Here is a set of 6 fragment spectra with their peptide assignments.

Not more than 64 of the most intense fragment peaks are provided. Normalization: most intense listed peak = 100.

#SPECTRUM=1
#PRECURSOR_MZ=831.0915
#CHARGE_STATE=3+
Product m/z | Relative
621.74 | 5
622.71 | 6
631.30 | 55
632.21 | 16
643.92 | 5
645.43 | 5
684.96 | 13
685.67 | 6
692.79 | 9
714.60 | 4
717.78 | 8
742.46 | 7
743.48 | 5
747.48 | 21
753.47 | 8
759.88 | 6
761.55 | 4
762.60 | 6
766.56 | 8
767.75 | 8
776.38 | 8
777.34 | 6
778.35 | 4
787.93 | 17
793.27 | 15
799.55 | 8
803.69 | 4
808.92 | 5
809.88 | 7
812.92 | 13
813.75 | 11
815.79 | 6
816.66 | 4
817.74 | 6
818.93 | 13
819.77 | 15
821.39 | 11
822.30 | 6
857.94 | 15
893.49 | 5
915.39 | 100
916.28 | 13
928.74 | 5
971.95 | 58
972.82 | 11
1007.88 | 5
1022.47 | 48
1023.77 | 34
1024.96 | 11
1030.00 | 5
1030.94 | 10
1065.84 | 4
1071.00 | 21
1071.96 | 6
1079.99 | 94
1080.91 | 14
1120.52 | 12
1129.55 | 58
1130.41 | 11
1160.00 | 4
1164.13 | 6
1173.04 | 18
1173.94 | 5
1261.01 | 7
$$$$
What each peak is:
y16²⁺	915.39
y19²⁺	1079.99
y17²⁺	971.95
y20²⁺	1129.55
y18²⁺	1022.47
b21²⁺ or y21²⁺	1173.04
y15²⁺	857.94
y14²⁺	793.27
y12²⁺	684.96
b15²⁺	818.93
Interpretation: FSVDTIDETDSLEALLRPQVDK, probability 0.99
Neutral mass: 2490.253 Da

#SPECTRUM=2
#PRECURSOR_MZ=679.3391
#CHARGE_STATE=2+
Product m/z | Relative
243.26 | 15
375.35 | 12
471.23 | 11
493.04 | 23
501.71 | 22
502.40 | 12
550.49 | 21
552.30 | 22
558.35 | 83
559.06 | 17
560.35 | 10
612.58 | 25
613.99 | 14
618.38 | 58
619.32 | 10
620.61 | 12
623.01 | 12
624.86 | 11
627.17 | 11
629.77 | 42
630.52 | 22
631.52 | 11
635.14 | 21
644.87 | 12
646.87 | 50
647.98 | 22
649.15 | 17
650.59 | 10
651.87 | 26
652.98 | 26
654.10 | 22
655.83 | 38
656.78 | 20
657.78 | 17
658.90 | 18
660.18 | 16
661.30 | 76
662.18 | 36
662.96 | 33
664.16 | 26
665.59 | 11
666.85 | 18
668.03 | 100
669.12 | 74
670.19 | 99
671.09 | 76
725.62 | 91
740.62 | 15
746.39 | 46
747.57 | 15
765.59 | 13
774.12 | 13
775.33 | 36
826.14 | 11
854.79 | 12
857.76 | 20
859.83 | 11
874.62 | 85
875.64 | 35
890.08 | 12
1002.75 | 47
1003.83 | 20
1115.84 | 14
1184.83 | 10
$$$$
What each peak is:
p-H2O²⁺	670.19
y7	874.62
y9²⁺	558.35
y5	618.38
y8	1002.75
y6	746.39
y7 iso1	875.64
b5	612.58
y8 iso1	1003.83
b6	740.62
y6 iso1	747.57
b2	243.26
y9	1115.84
b7	854.79
y3	375.35
y10²⁺	623.01
y5 iso1	619.32
Interpretation: LEIQQQNEAER, probability 0.99
Neutral mass: 1356.664 Da

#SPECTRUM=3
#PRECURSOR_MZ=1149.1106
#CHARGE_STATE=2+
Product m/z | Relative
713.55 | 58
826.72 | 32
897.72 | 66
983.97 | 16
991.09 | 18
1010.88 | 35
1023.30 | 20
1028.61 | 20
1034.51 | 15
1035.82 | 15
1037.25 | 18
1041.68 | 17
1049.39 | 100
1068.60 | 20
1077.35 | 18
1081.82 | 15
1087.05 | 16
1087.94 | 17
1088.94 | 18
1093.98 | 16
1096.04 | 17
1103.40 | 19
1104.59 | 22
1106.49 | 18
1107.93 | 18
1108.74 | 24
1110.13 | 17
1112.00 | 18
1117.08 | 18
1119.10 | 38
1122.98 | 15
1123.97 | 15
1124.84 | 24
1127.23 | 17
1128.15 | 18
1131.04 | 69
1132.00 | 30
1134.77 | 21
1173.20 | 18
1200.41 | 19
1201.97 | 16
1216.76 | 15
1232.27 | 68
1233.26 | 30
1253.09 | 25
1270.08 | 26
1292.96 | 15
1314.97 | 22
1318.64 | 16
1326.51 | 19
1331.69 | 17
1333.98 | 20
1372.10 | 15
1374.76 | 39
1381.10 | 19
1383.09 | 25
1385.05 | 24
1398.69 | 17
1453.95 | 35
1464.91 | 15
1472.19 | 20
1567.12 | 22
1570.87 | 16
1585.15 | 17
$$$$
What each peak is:
y18²⁺	1049.39
y8	897.72
y6	713.55
y9	1010.88
b13-H2O	1453.95
y7	826.72
y11	1253.09
b14-H2O	1567.12
b9-NH3	1028.61
b13	1472.19
y12	1381.10
b14	1585.15
y10	1123.97
Interpretation: SIPDLDYLQELLAIQQQGPR, probability 0.90
Neutral mass: 2296.207 Da

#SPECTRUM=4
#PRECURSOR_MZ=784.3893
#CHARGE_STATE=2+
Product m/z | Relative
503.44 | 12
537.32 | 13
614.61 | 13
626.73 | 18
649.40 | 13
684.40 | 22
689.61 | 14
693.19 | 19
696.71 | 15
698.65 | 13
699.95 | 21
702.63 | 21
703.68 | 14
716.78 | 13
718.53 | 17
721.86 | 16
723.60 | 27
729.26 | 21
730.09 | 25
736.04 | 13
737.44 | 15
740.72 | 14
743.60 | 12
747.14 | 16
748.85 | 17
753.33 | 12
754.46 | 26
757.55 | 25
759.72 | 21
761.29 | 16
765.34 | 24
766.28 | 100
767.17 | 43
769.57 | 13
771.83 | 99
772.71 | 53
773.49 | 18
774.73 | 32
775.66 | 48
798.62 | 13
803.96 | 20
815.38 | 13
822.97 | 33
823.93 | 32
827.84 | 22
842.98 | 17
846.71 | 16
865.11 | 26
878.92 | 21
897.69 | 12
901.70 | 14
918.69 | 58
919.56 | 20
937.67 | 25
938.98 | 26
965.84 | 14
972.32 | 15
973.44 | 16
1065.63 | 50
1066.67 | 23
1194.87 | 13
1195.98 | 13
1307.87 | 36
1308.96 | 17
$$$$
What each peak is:
y7	771.83
y8	918.69
y7 iso1	772.71
y9	1065.63
p-H2O²⁺	775.66
y11	1307.87
y9 iso1	1066.67
y6	684.40
y8 iso1	919.56
y11 iso1	1308.96
y10	1194.87
y5	537.32
b4	503.44
Interpretation: FLLEFFSFDSTSK, probability 0.99
Neutral mass: 1566.764 Da

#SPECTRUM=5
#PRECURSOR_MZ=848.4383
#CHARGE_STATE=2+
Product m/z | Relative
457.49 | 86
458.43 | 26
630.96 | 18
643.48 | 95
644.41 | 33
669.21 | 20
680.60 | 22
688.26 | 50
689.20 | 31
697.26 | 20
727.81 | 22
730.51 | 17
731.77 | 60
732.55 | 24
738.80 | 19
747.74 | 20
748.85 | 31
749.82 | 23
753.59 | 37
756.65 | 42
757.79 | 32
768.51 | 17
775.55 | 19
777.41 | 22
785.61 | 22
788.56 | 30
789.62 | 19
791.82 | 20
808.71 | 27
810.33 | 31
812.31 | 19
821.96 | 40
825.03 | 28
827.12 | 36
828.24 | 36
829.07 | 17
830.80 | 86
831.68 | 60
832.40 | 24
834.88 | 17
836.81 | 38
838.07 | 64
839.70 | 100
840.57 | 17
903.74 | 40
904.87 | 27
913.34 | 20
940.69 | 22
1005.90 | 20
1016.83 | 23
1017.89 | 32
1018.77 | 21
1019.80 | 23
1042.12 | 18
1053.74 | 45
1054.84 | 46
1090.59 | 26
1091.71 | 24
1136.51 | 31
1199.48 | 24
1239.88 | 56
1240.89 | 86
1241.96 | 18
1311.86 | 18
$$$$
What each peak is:
p-H2O²⁺	839.70
y5	643.48
y4	457.49
y12²⁺	731.77
b10	1239.88
y11²⁺	688.26
b9	1053.74
y6	756.65
y7	903.74
y5 iso1	644.41
y7 iso1	904.87
y4 iso1	458.43
y8	1016.83
b8	940.69
b6	680.60
b7-H2O	775.55
Interpretation: AYSPNFLFLWPNAR, probability 0.99
Neutral mass: 1694.862 Da

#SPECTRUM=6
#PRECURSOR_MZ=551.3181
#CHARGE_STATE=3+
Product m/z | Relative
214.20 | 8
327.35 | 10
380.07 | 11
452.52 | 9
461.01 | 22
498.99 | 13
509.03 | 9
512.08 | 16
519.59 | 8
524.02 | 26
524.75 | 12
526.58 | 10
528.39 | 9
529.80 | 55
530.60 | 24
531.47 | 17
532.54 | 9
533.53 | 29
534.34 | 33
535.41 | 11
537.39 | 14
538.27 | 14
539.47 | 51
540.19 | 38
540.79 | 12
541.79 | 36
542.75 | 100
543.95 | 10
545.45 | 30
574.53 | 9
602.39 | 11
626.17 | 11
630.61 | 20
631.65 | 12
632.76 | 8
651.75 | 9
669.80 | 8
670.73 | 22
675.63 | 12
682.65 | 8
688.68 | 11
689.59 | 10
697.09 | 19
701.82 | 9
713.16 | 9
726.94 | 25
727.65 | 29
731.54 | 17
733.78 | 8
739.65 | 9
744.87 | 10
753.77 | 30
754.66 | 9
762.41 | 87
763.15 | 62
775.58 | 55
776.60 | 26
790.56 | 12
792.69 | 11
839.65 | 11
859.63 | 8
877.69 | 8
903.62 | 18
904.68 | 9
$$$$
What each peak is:
y14²⁺	762.41
b14²⁺	753.77
p-H2O³⁺	545.45
y13²⁺	726.94
b13²⁺	697.09
b9²⁺	512.08
y10²⁺	537.39
b11²⁺	626.17
y7²⁺	380.07
Interpretation: KALHELSDKVEAAIK, probability 0.99
Neutral mass: 1650.932 Da

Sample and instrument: The sample derives from Selaginella moellendorffii. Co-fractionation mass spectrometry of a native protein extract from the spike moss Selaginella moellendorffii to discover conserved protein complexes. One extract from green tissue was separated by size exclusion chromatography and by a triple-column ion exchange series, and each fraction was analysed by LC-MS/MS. The protease here was trypsin. Tandem mass spectra were obtained on Orbitrap Fusion Lumos. Fragment masses are of low resolution, good to about 0.5 m/z.